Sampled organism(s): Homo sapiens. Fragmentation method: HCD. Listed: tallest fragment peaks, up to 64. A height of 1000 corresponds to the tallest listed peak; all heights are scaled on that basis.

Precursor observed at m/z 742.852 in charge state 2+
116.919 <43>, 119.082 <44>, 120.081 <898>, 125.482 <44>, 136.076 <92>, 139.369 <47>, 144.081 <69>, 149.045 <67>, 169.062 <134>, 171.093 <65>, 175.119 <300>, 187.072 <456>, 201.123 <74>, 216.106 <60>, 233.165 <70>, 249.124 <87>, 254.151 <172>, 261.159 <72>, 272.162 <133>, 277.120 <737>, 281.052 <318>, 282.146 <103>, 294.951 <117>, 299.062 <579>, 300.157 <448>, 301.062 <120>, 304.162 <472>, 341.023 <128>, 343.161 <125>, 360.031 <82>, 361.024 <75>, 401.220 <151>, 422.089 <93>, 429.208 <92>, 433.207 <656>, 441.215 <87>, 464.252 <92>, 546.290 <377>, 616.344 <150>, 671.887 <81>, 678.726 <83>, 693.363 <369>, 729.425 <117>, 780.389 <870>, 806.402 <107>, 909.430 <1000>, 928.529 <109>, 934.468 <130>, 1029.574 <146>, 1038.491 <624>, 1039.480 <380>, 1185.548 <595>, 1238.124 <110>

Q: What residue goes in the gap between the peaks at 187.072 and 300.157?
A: The match is leucine or isoleucine (L/I): gap 113.085, residue mass 113.084.

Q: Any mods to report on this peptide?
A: No, nothing to report.

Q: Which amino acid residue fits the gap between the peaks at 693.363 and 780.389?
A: The two peaks differ by 87.026; this matches serine (S), residue mass 87.032.

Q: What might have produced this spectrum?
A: EGIFEESFIEER (99%)

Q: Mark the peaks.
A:
F immonium: 120.08
b2-H2O: 169.06
y1: 175.12
b2: 187.07
internal IF-CO: 233.17
internal FE-CO: 249.12
internal IF: 261.16
a3: 272.16
internal FE: 277.12
b3-H2O: 282.15
b3: 300.16
y2: 304.16
b4-H2O: 429.21
y3: 433.21
y4: 546.29
y5: 693.36
y6: 780.39
y7: 909.43
y8: 1038.49
y9: 1185.55

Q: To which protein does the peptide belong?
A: Sorting nexin-12 (SNX12, Q9UMY4), residues 108 to 119.

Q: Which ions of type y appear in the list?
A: y1, y2, y3, y4, y5, y6, y7, y8 and y9.

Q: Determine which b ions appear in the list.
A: b2 and b3.